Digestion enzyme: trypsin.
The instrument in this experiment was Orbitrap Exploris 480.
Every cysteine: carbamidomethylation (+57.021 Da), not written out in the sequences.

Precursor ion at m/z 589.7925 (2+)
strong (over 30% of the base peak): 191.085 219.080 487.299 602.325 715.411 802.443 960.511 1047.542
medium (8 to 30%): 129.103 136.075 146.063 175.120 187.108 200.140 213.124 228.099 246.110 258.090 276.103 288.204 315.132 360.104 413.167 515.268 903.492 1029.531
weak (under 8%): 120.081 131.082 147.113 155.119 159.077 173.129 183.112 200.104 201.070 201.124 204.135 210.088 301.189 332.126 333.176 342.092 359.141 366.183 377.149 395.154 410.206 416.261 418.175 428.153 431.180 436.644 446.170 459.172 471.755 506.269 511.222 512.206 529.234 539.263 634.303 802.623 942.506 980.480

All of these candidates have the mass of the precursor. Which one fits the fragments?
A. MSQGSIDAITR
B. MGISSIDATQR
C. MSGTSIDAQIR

Answer: C
b and y ions matched in the spectrum: 4 for A, 2 for B and 13 for C.

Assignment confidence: very strong
Peak assignments:
y1: 175.120
y2: 288.204
y3: 416.261
y4: 487.299
y5: 602.325
y6: 715.411
y7: 802.443
y8: 903.492
y9: 960.511
y10: 1047.542
b2: 219.080
b3: 276.103
b4: 377.149
y9-H2O: 942.506
y9-H2O(2+): 471.755
y10-H2O: 1029.531
y10-H2O(2+): 515.268
b2-H2O: 201.070
b3-H2O: 258.090
b4-H2O: 359.141
b5-H2O: 446.170
a2: 191.085
internal GT-CO: 131.082
internal GT: 159.077
internal SI-CO: 173.129
internal SI-H2O: 183.112
internal AQ: 200.104
internal SI: 201.124
internal SGT-H2O: 228.099
internal SGT: 246.110
internal DAQ: 315.132